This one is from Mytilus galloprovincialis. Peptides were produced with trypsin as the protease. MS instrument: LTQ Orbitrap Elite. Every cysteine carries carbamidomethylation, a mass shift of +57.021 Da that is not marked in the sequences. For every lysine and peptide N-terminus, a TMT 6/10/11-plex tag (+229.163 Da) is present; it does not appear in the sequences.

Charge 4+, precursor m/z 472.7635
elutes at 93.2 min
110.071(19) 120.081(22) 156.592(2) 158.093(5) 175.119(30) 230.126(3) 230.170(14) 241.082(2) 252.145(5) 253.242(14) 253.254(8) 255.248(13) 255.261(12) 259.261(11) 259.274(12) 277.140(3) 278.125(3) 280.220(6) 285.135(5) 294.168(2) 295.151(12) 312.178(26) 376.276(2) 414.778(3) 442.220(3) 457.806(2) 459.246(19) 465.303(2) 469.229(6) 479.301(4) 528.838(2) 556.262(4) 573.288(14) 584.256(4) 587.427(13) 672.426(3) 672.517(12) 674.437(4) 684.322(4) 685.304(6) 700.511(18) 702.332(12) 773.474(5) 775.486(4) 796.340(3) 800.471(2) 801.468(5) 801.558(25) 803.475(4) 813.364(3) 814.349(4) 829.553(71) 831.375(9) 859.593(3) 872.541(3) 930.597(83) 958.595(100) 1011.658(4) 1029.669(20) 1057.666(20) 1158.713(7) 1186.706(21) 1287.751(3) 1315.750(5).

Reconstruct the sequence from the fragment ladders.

Precursor neutral mass is 1887.025 Da (m/z 472.7635, charge state 4+).

y series read C-terminus first; origin at water plus a proton (19.018):
y1 175.119: +156.101 = R
y2 312.178: +137.059 = H
y3 459.246: +147.068 = F
y4 573.288: +114.042 = N
y5 702.332: +129.044 = E
y6 831.375: +129.043 = E
MH+ minus the last y ion: 1056.66 = unidentified residues

Beginning at a proton (1.007), read the b ions from the N-terminus:
b1 587.427: +586.420 = K(+229.16) with the terminal +229.16
b2 700.511: +113.084 = L/I
b3 829.553: +129.042 = E
b4 958.595: +129.042 = E
b5 1057.666: +99.071 = V
b6 1186.706: +129.040 = E
b7 1315.750: +129.044 = E

KLEEVEENFHR matches; calculated mass 1887.026 Da. The steps do not tell L from I, so the letters chosen there are not shown by the ladders.

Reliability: 99%
Ion assignments:
ion	m/z
b(4)+	958.595
a(4)+	930.597
b(3)+	829.553
y(1)+	175.119
y(2)+	312.178
a(3)+	801.558
imm F	120.081
b(6)+	1186.706
a(5)+	1029.669
b(5)+	1057.666
imm H	110.071
y(3)+	459.246
b(2)+	700.511
y(4)+	573.288
whole tag	230.170
b(1)+	587.427
y(2)-NH3+	295.151
a(2)+	672.517
y(5)+	702.332
y(6)+	831.375
a(6)+	1158.713
y(5)-NH3+	685.304
int(FH)	285.135
y(1)-NH3+	158.093
b(7)+	1315.750
y(6)-NH3+	814.349
y(5)-H2O+	684.322
y(4)-NH3+	556.262
y(6)-H2O+	813.364
y(3)++	230.126
y(3)-NH3+	442.220
a(7)+	1287.751
y(2)-H2O+	294.168
y(2)++	156.592